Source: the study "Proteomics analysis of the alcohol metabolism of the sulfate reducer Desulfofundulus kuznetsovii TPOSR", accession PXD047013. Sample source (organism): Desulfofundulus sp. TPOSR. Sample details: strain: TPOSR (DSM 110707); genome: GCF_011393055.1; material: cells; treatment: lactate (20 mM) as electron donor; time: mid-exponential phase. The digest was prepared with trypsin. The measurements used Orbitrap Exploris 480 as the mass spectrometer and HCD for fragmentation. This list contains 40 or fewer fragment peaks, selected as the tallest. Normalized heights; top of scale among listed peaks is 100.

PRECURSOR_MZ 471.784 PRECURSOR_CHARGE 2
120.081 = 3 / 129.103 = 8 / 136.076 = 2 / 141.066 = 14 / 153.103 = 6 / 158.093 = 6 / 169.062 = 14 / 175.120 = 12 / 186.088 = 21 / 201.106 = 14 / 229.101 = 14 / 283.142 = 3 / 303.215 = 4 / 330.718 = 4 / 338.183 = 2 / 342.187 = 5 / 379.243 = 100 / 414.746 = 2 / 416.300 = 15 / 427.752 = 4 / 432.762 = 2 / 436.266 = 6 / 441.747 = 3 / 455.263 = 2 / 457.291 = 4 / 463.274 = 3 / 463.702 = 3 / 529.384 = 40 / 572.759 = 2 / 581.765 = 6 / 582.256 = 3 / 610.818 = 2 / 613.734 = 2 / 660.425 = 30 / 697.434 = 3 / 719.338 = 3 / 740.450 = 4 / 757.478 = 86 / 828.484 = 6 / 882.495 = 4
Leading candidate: ANPMIIKR (confident, 99%)
Modifications: none; Molecular formula: C41H75N13O10S; Monoisotopic mass: 941.5481 Da; Backbone bonds with an ion: 7 of 7; Precursor neutral mass: 941.553 Da; Peptide ends: one end was not made by the enzyme
Matched peaks:
- y6++, 379.243
- y6, 757.478
- y4, 529.384
- y5, 660.425
- b2, 186.088
- y3, 416.300
- b2-NH3, 169.062
- int(PM-CO), 201.106
- int(PM), 229.101
- y1, 175.120
- y7++, 436.266
- a2, 158.093
- int(PMI), 342.187
- y5++, 330.718
- y7-NH3++, 427.752
- y6-NH3, 740.450
- y2, 303.215
- parent-NH3++, 463.274
- b3, 283.142